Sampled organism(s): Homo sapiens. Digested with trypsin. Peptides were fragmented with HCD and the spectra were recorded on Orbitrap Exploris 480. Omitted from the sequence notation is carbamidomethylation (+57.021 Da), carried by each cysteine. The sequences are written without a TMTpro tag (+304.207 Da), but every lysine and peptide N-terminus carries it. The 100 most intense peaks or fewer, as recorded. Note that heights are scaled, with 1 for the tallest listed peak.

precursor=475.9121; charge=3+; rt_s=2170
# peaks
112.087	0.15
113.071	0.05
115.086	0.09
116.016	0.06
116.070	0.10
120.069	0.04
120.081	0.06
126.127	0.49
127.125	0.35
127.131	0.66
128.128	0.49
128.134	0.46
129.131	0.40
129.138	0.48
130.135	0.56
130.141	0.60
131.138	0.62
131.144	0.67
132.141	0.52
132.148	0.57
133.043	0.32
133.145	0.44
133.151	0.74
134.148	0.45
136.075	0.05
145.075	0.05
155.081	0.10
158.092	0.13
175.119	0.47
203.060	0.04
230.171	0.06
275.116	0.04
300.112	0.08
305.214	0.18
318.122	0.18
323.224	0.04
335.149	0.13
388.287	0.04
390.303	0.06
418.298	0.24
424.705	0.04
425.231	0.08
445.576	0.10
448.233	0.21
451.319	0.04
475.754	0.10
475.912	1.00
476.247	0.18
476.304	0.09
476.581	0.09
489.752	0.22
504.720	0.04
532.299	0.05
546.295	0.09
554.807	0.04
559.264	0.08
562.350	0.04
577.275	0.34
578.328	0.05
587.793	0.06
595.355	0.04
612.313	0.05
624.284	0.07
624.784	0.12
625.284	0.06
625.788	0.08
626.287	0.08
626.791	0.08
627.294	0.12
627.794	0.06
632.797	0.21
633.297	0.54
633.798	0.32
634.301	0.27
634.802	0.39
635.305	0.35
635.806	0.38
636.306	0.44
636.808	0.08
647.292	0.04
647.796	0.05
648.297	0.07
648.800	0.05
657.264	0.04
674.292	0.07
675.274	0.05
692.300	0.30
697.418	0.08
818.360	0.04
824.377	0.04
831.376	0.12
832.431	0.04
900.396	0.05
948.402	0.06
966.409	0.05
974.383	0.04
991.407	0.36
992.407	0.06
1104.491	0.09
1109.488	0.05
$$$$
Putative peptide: LCRDELCR [high, 99%]
Chemical formula: C51[13C]7H101N17[15N]2O18S2
Monoisotopic mass: 1424.7189 Da
Precursor error: -3.1 ppm
Matched intensity: 70%
Bonds covered: 7 of 7
Source protein: Complement C3 (C3, P01024)
Location: 1505-1512
Precursor neutral mass: 1424.714 Da
Residues whose order the peaks leave open: none
Ion assignments: 112.087 Imm-R-NH3, 126.127 reporter ion, 127.125 reporter ion, 127.131 reporter ion, 128.128 reporter ion, 128.134 reporter ion, 129.131 reporter ion, 129.138 reporter ion, 130.135 reporter ion, 130.141 reporter ion, 131.138 reporter ion, 131.144 reporter ion, 132.141 reporter ion, 132.148 reporter ion, 133.043 Imm-C(cam), 133.145 reporter ion, 133.151 reporter ion, 134.148 reporter ion, 158.092 y1-NH3, 175.119 y1, 305.214 whole tag, 318.122 y2-NH3, 335.149 y2, 390.303 a1, 418.298 b1, 424.705 y6^2, 425.231 b4^2, 448.233 y3, 475.912 parent^3, 476.247 parent^3 M+1, 476.581 parent^3 M+2, 489.752 b5^2, 504.720 y7^2, 546.295 b6^2, 559.264 y4-H2O, 577.275 y4, 578.328 b2, 674.292 y5-H2O, 675.274 y5-NH3, 692.300 y5, 831.376 y6-NH3, 832.431 b4-NH3, 991.407 y7-NH3, 992.407 y7-NH3 M+1